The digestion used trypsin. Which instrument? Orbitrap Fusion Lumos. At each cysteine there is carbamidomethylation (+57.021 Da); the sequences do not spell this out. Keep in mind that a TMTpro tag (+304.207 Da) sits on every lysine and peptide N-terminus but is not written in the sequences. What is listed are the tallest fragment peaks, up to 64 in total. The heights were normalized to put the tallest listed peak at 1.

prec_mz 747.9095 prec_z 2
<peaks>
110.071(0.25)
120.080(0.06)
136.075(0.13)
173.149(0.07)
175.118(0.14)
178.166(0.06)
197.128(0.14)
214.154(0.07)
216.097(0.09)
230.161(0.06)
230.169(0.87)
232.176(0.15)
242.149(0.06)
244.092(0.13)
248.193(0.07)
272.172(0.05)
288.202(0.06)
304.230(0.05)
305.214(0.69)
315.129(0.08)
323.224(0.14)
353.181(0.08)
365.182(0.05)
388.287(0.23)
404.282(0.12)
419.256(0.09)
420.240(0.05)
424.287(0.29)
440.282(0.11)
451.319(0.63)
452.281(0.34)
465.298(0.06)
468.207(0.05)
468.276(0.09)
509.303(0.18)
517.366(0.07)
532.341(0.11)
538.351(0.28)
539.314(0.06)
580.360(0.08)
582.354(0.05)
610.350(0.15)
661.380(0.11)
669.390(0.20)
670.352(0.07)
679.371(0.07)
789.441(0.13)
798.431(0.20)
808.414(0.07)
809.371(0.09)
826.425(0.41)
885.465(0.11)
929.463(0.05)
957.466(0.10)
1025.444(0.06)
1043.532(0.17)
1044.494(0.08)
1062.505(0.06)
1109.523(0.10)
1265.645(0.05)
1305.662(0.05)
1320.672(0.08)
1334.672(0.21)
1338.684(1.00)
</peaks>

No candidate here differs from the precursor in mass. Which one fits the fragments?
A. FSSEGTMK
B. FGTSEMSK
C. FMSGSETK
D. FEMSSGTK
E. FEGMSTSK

(B)
Tally of matched b and y ions: 6 for A, 12 for B, 5 for C, 4 for D and 6 for E.

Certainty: near certain
Ions assigned:
305.214 → cleaved tag
451.319 → y1
826.425 → b5
452.281 → b1
424.287 → a1
538.351 → y2
798.431 → y4
669.390 → y3
509.303 → b2
1043.532 → y7
610.350 → b3
885.465 → y5
957.466 → b6
1044.494 → b7
808.414 → b5-H2O
679.371 → b4-H2O
120.080 → F immonium
929.463 → a6
582.354 → a3